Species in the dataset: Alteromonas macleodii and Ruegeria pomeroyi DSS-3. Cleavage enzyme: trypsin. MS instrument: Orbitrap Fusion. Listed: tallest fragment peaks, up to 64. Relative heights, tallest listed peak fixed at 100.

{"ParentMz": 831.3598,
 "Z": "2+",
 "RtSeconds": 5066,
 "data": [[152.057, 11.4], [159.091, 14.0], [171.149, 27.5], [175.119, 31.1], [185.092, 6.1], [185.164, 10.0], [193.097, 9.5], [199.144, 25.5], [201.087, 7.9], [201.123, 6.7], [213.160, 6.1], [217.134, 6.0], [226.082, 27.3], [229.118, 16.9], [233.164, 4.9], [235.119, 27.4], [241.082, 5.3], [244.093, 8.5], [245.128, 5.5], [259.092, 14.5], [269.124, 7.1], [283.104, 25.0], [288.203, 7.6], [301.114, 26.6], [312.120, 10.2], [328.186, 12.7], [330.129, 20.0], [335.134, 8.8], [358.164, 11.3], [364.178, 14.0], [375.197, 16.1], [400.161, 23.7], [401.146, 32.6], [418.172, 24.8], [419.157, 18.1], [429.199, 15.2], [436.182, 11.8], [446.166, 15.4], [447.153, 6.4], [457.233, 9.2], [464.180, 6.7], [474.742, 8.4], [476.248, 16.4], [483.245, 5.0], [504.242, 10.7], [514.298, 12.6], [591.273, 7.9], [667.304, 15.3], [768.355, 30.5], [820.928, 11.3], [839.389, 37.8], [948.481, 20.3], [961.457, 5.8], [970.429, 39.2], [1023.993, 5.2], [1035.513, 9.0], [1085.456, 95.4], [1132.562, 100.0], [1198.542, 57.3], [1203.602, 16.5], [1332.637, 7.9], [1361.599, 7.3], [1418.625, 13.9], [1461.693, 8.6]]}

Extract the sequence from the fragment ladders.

Precursor (2+) at m/z 831.3598: neutral mass 1660.705 Da.

From the C-terminus, the y series, with water plus one proton (19.018) as its origin:
y1 175.119: +156.101 = R
y3 375.197: +200.078 = perhaps A + E (order unknown)
y4 504.242: +129.045 = E
y5 667.304: +163.062 = Y
y6 768.355: +101.051 = T
y7 839.389: +71.034 = A
y8 970.429: +131.040 = M
y9 1085.456: +115.027 = D
y10 1198.542: +113.086 = L/I
y11 1361.599: +163.057 = Y
y12 1418.625: +57.026 = G
MH+ minus the last y ion: 243.09 = perhaps D + Q, or E + N, or G + W (order unknown)

b series, read from the N-terminus, beginning at a proton (1.007):
b2 244.093: +243.086 = perhaps D + Q, or E + N, or G + W (order unknown)
b3 301.114: +57.021 = G
b4 464.180: +163.066 = Y

So far the sequence reads <gap 243.086>GYLDMATYE<gap 200.078>R, with masses in place of the unread parts. Any L could be I.

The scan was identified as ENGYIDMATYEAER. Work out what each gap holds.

EN weighs 243.086, for the gap of 243.086.
AE weighs 200.080, for the gap of 200.078.
Calculated mass 1660.704 Da; observed 1660.705 Da.

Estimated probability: 0.99
Fragment matches:
1085.456 → y9
1198.542 → y10
970.429 → y8
839.389 → y7
175.119 → y1
768.355 → y6
226.082 → b2-H2O
301.114 → b3
283.104 → b3-H2O
330.129 → EAE internal
419.157 → DMAT internal
229.118 → ID internal
375.197 → y3
446.166 → b4-H2O
667.304 → y5
1418.625 → y12
436.182 → a4
504.242 → y4
312.120 → EAE-H2O internal
335.134 → NGY internal
244.093 → b2
201.087 → EA internal
1361.599 → y11
201.123 → ID-CO internal
464.180 → b4
447.153 → b4-NH3
Likely co-fragmented peptide: VVEEAPSPFLDEATR (2+, m/z 830.41): b2 199.144, b3 328.186, b4 457.233, y4 476.248, y5 591.273, y8 948.481, y9 1035.513, y10 1132.562, y11 1203.602, y12 1332.637, y13 1461.693